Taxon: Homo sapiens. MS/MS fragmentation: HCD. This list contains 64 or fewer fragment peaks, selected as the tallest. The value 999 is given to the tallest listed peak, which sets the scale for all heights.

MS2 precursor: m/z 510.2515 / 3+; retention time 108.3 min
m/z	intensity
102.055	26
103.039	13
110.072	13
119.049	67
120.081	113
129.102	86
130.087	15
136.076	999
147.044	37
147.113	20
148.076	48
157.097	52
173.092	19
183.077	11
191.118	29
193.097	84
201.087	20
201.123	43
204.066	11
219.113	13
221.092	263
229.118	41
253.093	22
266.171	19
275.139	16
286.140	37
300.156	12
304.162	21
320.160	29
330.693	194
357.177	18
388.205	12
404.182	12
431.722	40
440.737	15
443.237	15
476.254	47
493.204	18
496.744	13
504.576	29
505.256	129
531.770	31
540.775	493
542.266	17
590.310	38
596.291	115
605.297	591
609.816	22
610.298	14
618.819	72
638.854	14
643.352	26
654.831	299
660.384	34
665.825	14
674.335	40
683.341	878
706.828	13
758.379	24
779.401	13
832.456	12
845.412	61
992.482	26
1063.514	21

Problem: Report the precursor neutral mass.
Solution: 1527.733 Da, calculated as (m/z − 1.00728) × 3.

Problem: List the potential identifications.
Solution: YGVEAFSDSLRRE (firm)

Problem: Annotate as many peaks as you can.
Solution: {"136.076": "immonium Y", "683.341": "y12++", "605.297": "y10++", "540.775": "y9++", "654.831": "y11++", "221.092": "b2", "330.693": "y5++", "505.256": "y8++", "596.291": "y10-H2O++", "120.081": "immonium F", "129.102": "internal GV-CO", "193.097": "a2", "845.412": "y7-NH3", "157.097": "internal GV", "201.123": "internal SL", "229.118": "internal VE", "674.335": "y12-H2O++", "431.722": "y7++", "286.140": "internal GVE", "660.384": "y5", "531.770": "y9-H2O++", "504.576": "prec-NH3+++", "191.118": "internal AF-CO", "320.160": "b3", "643.352": "y5-NH3", "992.482": "y8-NH3", "102.055": "immonium E", "758.379": "y6-NH3", "1063.514": "y9-NH3", "304.162": "y2", "201.087": "internal EA", "173.092": "internal EA-CO", "357.177": "internal GVEA", "443.237": "y3-NH3", "496.744": "y8-NH3++", "219.113": "internal AF", "300.156": "internal VEA", "388.205": "y6++", "183.077": "internal EA-H2O"}

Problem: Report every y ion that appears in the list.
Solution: y2, y5, y6, y7, y8, y9, y10, y11 and y12.

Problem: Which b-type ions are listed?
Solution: b2 and b3.